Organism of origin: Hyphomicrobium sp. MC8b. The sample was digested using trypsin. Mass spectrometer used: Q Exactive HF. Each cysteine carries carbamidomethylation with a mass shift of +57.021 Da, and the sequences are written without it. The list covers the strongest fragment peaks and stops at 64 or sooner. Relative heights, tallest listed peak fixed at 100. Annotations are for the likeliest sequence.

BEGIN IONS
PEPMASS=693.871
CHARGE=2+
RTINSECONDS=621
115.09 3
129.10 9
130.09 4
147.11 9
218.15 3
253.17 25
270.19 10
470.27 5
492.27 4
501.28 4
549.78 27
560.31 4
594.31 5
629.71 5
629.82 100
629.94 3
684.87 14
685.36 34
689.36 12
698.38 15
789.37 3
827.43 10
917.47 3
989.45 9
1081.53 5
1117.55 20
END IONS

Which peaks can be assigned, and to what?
{"147.11": "y1 +K", "218.15": "y2 +A", "560.31": "y5 +RDA", "689.36": "y6 +E", "917.47": "y8 +VE", "1117.55": "y10 +AE", "270.19": "b2 +LR", "470.27": "b4 +AE", "698.38": "b6 +VE", "827.43": "b7 +E", "492.27": "b8++ +R", "549.78": "b9++ +D", "129.10": "y1-H2O", "130.09": "y1-NH3", "253.17": "b2-NH3", "1081.53": "b9-NH3", "684.87": "precursor-H2O++", "685.36": "precursor-NH3++"}

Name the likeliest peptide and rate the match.
LRAEVEERDAAK
How sure: near certain

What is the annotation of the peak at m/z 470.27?
The ion at m/z 470.27 is b4, corresponding to the first 4 residues (LRAE), charge 1+.